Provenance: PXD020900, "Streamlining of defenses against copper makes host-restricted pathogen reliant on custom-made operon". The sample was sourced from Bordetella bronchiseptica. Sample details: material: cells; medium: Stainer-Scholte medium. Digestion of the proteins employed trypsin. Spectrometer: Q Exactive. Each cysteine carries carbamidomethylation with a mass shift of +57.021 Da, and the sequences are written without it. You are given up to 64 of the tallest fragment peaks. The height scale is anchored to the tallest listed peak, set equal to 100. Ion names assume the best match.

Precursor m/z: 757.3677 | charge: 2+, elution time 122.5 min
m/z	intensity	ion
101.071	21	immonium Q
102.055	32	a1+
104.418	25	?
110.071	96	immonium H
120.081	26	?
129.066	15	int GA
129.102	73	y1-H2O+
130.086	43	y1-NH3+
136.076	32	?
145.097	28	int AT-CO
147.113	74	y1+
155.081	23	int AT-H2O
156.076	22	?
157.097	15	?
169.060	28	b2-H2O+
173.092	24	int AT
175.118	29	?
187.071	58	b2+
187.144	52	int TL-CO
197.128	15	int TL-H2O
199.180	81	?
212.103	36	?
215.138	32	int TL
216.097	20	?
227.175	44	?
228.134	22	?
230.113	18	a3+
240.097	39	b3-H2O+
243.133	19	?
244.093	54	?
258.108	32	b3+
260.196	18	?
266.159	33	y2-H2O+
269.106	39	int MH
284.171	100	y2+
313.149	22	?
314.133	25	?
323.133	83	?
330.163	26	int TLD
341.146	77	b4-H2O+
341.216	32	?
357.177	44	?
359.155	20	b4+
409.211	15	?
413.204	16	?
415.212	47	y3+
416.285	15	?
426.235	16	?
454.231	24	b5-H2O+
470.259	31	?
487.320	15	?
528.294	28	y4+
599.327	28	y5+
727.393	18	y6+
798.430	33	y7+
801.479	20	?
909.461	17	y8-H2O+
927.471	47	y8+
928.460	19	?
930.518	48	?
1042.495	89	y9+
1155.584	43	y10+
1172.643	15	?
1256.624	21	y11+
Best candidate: EGATLDEAQALMHK [high, 99%]
Formula: C63H104N18O23S; Calculated monoisotopic mass: 1512.7242 Da; Mass error: -2.2 ppm; Share of listed intensity explained: 62%; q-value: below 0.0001; Protein's organism: Bordetella bronchiseptica; Neutral mass: 1512.721 Da
Probably mixed in: LLNEIEADKAGVIK (2+), giving b2+ 227.175, y2+ 260.196, b3+ 341.216, y4+ 416.285, b4+ 470.259, y5+ 487.320, y8+ 801.479, y9+ 930.518, y11+ 1172.643